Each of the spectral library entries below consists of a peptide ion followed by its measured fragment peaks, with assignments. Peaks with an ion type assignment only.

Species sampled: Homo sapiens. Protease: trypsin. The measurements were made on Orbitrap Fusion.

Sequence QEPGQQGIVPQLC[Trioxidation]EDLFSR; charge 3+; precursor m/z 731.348
120.081 3 immonium F
158.092 6 y1-NH3
175.119 26 y1
186.087 5 int. GQ
198.123 7 int. PQ-CO
226.118 43 int. PQ
240.098 2 b2-H2O
241.082 2 b2-NH3
244.139 2 y2-H2O
245.124 8 y2-NH3
257.125 2 int. QQ
258.108 5 b2
262.150 74 y2
283.140 28 int. PGQ
299.170 5 int. QGI
314.145 2 int. GQQ
339.202 41 int. PQL
391.208 7 y3-H2O
392.191 3 y3-NH3
394.170 10 b4-H2O
398.239 2 int. QGIV
409.219 100 y3
411.198 22 int. PGQQ
438.268 2 int. IVPQ
468.220 18 int. PGQQG
490.197 5 int. PQLC[Trioxidation]
522.230 8 b5-H2O
522.303 54 y4
540.242 7 b5
581.303 18 int. PGQQGI
619.241 10 int. PQLC[Trioxidation]E
619.315 3 y5-H2O
620.308 2 y5-NH3
637.330 87 y5
650.288 2 b6-H2O
651.272 5 b6-NH3
668.296 2 b6
707.310 13 b7-H2O
708.293 21 b7-NH3
725.321 34 b7
734.266 20 int. PQLC[Trioxidation]ED
748.359 9 y6-H2O
766.372 52 y6
820.393 10 b8-H2O
838.405 20 b8
909.480 2 a9
917.367 3 y7
937.473 6 b9
1140.490 2 y9-H2O
1255.559 13 y10
Confidence in the match: high